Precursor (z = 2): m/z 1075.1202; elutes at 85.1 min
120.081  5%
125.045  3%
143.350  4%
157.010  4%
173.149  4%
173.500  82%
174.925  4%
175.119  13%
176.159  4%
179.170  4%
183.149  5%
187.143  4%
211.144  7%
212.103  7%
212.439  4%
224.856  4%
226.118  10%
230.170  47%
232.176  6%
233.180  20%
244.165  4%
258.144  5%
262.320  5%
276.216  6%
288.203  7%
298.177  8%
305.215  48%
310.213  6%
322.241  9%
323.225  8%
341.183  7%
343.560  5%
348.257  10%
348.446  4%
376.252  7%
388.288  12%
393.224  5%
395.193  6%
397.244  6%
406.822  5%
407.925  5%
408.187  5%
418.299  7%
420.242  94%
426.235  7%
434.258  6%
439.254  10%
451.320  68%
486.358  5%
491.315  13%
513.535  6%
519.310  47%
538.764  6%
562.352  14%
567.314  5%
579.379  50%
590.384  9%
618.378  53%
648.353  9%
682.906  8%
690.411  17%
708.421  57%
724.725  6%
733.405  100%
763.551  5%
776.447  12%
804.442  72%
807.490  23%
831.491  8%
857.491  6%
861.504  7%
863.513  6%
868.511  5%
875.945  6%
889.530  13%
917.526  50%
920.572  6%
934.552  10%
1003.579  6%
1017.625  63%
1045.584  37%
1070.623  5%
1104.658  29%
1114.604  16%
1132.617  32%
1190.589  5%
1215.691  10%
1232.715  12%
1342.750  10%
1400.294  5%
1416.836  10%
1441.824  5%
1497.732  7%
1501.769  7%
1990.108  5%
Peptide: [TMTpro]-DVVDALQSPLVEQK[TMTpro]
Confidence in the match: near certain
Next best: none found
Modifications: a TMTpro tag on the N-terminus and a TMTpro tag on K14; Elemental formula: C83[13C]14H163N19[15N]4O30; Precursor error: -1.3 ppm; Intensity explained: 68%; Bonds covered: 13 of 13; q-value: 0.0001; Neutral mass: 2148.226 Da; Residues the ladder does not order: none
Peaks accounted for:
451.320  y1
579.379  y2
708.421  y3
807.490  y4
920.572  y5
1017.625  y6
1104.658  y7
1232.715  y8
1416.836  y10
420.242  b1
519.310  b2
618.378  b3
733.405  b4
804.442  b5
917.526  b6
1045.584  b7
1132.617  b8
1342.750  b10
1441.824  b11
562.352  y2-NH3
690.411  y3-H2O
1215.691  y8-NH3
1114.604  b8-H2O
491.315  a2
590.384  a3
776.447  a5
889.530  a6
183.149  internal-PL-CO
211.144  internal-PL
298.177  internal-SPL
310.213  internal-PLV
397.244  internal-SPLV
426.235  internal-LQSP
439.254  internal-PLVE
567.314  internal-PLVEQ
305.215  whole tag

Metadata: Sampled organism(s): Rattus norvegicus. Sample conditions: material: whole brain. Digestion of the proteins employed trypsin. MS instrument: Orbitrap Fusion | fragmentation: HCD.